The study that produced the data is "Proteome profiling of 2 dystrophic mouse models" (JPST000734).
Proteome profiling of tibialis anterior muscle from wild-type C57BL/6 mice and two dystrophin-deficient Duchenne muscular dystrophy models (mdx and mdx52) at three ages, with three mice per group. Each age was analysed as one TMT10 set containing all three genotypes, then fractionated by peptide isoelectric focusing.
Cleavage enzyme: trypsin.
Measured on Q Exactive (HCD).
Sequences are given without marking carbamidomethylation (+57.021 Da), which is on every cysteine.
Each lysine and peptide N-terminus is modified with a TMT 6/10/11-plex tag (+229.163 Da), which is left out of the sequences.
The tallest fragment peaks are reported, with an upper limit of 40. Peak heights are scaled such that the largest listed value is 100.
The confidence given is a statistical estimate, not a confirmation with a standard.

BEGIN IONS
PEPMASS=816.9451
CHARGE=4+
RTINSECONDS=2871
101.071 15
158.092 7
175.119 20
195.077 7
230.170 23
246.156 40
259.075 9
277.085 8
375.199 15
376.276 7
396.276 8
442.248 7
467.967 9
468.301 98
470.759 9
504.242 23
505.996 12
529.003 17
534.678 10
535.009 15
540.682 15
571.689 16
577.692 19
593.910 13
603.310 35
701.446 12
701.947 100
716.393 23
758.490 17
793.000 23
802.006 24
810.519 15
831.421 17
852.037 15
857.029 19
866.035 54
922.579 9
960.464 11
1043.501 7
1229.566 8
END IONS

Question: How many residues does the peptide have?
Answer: 22 residues.

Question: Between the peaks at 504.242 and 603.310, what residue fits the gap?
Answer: Gap: 99.068 | Match: valine (V) | Residue mass: 99.068

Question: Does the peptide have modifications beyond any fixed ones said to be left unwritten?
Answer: Yes. The peptide carries the following: oxidation on M14 and deamidation on Q19.

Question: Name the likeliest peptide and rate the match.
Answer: KKLETDISQIQGEM[+15.9949]EDIVQ[+0.9840]EAR
Confidence: 99%
Other contenders: nothing close

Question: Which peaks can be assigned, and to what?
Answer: b6^2 = 701.947, b6^3 = 468.301, b9^2 = 866.035, y2 = 246.156, y5 = 603.310, b8^2 = 802.006, tag ion = 230.170, y4 = 504.242, y6 = 716.393, b8-H2O^2 = 793.000, y1 = 175.119, b9^3 = 577.692, b9-H2O^2 = 857.029, b7^2 = 758.490, y7 = 831.421, y3 = 375.199, b8^3 = 535.009, Imm-Q = 101.071, b4^2 = 593.910, b7^3 = 505.996, y8 = 960.464, b10^2 = 922.579, internal EM[+15.9949]-H2O = 259.075, internal EM[+15.9949] = 277.085, b4^3 = 396.276, y11-CH4SO = 1229.566, y1-NH3 = 158.092, y9-CH4SO = 1043.501

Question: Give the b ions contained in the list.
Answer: b4, b6, b7, b8, b9 and b10.